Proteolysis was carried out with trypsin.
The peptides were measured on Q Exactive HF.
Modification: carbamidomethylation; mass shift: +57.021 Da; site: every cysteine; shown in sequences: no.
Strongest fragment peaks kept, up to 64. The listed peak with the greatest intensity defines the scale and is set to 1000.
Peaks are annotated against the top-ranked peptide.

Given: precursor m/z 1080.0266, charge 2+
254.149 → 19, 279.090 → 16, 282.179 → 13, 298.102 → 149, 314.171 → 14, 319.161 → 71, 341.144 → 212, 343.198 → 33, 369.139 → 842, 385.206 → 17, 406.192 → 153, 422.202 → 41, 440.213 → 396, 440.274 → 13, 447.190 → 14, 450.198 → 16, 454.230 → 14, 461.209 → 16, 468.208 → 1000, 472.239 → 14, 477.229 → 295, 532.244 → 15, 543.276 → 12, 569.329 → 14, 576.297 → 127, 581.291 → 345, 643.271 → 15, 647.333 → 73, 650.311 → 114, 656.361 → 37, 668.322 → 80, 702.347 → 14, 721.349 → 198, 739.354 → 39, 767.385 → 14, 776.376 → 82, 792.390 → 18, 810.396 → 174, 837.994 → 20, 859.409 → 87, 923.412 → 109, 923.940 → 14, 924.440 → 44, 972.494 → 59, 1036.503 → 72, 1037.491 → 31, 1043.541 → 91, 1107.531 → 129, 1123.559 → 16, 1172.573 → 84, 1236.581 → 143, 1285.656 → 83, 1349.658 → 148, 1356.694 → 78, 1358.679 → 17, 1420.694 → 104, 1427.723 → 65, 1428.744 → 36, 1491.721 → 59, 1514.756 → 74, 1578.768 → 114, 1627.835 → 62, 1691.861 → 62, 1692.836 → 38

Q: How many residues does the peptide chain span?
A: 22 residues.

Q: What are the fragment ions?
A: b3 at 298.102 | internal-ALE at 314.171 | y3 at 319.161 | a4 at 341.144 | internal-LSAA at 343.198 | b4 at 369.139 | internal-AALE at 385.206 | y4 at 406.192 | a5 at 440.213 | internal-M[Oxidation]EAV at 447.190 | b5-H2O at 450.198 | b5 at 468.208 | y5 at 477.229 | y6 at 576.297 | b6 at 581.291 | y7 at 647.333 | b7-H2O at 650.311 | b7 at 668.322 | b8-H2O at 721.349 | b8 at 739.354 | y8 at 776.376 | b9-H2O at 792.390 | b9 at 810.396 | y9-CH4SO at 859.409 | y9 at 923.412 | y10-CH4SO at 972.494 | y10 at 1036.503 | y11 at 1107.531 | b12 at 1123.559 | y12-CH4SO at 1172.573 | y12 at 1236.581 | y13-CH4SO at 1285.656 | y13 at 1349.658 | y14-CH4SO at 1356.694 | y14 at 1420.694 | y15 at 1491.721 | y16-CH4SO at 1514.756 | y16 at 1578.768 | y17 at 1691.861

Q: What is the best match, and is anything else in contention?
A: [Gln->pyro-Glu]-QADAVLSAALEAIM[Oxidation]EAVASGDK
ID confidence: 0.99
Close rivals: none

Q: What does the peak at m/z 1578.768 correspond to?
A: The peak at m/z 1578.768 belongs to y16, i.e. the last 16 residues (SAALEAIMEAVASGDK), charge 1+.

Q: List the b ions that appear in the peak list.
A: b3, b4, b5, b6, b7, b8, b9 and b12.